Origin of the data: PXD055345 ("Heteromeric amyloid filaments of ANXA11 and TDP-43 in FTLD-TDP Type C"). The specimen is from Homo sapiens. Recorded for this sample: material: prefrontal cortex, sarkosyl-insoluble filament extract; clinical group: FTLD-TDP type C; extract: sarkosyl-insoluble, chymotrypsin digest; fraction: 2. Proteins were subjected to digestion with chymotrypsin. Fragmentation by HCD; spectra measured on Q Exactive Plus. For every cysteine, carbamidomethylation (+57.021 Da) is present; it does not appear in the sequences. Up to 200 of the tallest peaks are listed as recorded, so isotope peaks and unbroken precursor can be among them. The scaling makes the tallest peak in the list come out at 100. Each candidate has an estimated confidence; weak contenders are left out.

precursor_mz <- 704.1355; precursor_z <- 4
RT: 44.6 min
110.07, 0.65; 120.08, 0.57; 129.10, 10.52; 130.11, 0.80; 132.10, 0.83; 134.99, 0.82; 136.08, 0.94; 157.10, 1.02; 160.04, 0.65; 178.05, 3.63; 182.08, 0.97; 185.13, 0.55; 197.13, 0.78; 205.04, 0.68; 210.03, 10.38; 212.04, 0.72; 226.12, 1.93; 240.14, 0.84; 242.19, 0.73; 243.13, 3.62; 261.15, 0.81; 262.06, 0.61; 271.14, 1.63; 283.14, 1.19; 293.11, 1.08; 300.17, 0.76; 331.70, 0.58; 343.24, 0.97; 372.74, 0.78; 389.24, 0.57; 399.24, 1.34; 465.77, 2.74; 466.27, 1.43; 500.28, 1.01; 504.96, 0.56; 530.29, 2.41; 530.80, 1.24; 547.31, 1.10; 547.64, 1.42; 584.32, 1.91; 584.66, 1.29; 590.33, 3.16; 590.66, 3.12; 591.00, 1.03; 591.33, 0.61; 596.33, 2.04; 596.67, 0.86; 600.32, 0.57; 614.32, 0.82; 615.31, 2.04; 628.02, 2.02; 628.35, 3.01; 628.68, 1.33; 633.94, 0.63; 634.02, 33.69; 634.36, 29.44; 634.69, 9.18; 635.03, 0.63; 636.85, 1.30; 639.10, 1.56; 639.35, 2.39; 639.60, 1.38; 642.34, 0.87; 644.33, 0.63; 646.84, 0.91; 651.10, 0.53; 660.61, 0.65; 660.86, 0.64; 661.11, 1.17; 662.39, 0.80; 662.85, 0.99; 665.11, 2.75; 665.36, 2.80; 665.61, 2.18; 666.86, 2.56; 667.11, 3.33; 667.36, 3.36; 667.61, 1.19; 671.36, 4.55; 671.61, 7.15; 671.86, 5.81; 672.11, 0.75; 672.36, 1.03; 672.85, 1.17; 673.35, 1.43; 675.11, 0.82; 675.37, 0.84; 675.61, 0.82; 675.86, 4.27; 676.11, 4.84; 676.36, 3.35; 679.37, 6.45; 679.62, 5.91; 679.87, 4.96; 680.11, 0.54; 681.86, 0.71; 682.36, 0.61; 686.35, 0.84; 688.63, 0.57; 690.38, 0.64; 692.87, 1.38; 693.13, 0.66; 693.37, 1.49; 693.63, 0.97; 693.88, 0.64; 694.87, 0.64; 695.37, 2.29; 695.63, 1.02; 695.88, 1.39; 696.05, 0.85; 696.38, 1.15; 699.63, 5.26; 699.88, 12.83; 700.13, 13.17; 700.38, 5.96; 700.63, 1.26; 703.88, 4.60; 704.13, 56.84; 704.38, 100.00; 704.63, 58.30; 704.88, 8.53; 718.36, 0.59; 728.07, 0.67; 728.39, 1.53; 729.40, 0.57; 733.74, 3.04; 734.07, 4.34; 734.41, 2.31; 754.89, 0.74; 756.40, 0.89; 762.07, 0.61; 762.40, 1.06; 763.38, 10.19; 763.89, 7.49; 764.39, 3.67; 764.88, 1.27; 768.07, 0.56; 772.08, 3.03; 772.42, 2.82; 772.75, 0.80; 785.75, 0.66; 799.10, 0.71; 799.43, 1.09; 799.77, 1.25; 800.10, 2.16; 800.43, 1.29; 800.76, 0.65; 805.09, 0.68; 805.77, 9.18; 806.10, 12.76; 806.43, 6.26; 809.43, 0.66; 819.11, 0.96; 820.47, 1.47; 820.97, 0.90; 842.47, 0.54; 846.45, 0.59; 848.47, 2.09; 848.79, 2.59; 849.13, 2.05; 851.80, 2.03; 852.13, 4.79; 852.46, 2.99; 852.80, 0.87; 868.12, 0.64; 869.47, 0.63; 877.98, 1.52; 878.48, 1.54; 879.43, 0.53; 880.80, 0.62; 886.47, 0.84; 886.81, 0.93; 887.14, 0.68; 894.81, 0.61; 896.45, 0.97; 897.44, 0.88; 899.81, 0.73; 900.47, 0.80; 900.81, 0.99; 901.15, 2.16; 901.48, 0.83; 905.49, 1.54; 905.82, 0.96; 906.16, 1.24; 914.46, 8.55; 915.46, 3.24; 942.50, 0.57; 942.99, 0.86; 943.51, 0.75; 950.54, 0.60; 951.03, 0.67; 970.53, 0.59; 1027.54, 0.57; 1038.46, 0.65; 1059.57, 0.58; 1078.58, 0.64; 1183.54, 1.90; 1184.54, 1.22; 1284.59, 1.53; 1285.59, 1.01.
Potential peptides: {"VGNKTDLADKRQVSIEEGERKAKEL": "firm, 99%"}
Modified residues: none; Calculated monoisotopic mass: 2812.5043 Da; Matched intensity: 72%; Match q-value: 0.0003; Protein match: Ras-related protein Rab-6A (RAB6A, P20340); Protein positions: 124-148; Residues the ladder does not order: A8-D9, K10-V13, S14-E16, G18-E19, R20-A22
Peak labels: precursor++++ M+1 (704.38), precursor++++ M+2 (704.63), precursor++++ (704.13), y16+++ (634.02), y16+++ M+1 (634.36), precursor-NH3++++ M+1 (700.13), precursor-NH3++++ (699.88), y21+++ M+1 (806.10), a2 (129.10), y16+++ M+2 (634.69), y21+++ (805.77), b9 (914.46), precursor++++ M+3 (704.88), y24++++ (679.37), y21+++ M+2 (806.43), precursor-NH3++++ M+2 (700.38), y24++++ M+1 (679.62), precursor-H2O++++ (699.63), y24++++ M+2 (679.87), b23+++ M+1 (852.13), y19+++ M+1 (734.07), y2-H2O (243.13), b9 M+1 (915.46), y19+++ (733.74), y20+++ (772.08), b23+++ M+2 (852.46), y20+++ M+1 (772.42), y23++++ M+1 (665.36), y23++++ (665.11), y8++ (465.77), y22+++ M+1 (848.79), y9++ (530.29), y19+++ M+2 (734.41), y23++++ M+2 (665.61), y22+++ (848.47), y22+++ M+2 (849.13), b6 (615.31), b23+++ (851.80), b3 (271.14), y24+++ (905.49), b16++ M+1 (878.48), b7 (728.39), b16++ (877.98), y8++ M+1 (466.27), b4 (399.24), precursor-NH3++++ M+3 (700.63), y9++ M+1 (530.80), y18+++ M+1 (696.38), b2 (157.10), b5 (500.28), b9-H2O (896.45), y23+++ M+1 (886.81), b9-NH3 (897.44), b23+++ M+3 (852.80), b17++ M+1 (942.99), y18+++ (696.05), y12-NH3++ (686.35), y23+++ (886.47), y1 (132.10), y2 (261.15), a2 M+1 (130.11), y20+++ M+2 (772.75), y6++ (372.74), int. GNK (300.17), y23+++ M+2 (887.14), y16++ M+1 (951.03), y12++ (694.87), y16+++ M+3 (635.03), b16-NH3++ (869.47), b24+++ (894.81), y16++ (950.54), y9 (1059.57), b7 M+1 (729.40), b17++ (942.50), y3 (389.24), int. LA (185.13), y24++++ M+3 (680.11)